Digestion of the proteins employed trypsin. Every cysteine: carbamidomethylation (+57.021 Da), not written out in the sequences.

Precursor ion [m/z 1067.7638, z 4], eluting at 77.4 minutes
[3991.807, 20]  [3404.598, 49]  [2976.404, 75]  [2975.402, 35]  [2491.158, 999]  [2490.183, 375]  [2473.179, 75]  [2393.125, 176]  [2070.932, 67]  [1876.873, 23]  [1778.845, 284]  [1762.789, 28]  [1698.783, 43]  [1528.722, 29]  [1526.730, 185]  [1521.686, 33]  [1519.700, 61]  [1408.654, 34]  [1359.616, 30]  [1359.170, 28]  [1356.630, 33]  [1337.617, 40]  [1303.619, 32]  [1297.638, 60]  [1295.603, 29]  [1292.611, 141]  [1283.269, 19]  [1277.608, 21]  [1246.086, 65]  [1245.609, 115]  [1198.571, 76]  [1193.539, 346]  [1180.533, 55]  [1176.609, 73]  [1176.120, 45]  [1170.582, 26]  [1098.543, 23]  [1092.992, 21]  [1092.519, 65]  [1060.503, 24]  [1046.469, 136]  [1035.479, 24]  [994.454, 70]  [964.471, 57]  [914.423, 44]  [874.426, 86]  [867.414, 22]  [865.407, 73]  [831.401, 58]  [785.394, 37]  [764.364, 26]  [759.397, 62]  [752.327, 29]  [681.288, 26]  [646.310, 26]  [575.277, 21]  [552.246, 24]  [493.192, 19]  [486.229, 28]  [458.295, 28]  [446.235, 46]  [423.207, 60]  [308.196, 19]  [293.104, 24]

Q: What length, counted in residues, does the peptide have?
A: Its length is 37 residues.

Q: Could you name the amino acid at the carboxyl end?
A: Arginine, i.e. R.

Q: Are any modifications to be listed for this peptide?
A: The answer is no.

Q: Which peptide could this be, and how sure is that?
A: MKYEEAIEWLNKQDPPILNEEGNPHVFGDDIAEAAER (0.99)

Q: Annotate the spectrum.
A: [(308.196, "PPI internal"), (423.207, "b3"), (446.235, "y4"), (486.229, "y9-H2O++"), (493.192, "YEEA internal"), (552.246, "b4"), (575.277, "y5"), (646.310, "y6"), (681.288, "b5"), (752.327, "b6"), (759.397, "y7"), (865.407, "b7"), (874.426, "y8"), (994.454, "b8"), (1046.469, "y10"), (1180.533, "b9"), (1193.539, "y11"), (1245.609, "y23++"), (1277.608, "b21-NH3++"), (1292.611, "y12"), (1526.730, "y14"), (1778.845, "b14"), (2393.125, "y22"), (2473.179, "y23-NH3"), (2490.183, "y23"), (2975.402, "y27"), (2976.404, "b25"), (3991.807, "y35-NH3")]

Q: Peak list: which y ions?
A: y4, y5, y6, y7, y8, y10, y11, y12, y14, y22, y23 and y27.

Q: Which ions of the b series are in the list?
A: b3, b4, b5, b6, b7, b8, b9, b14 and b25.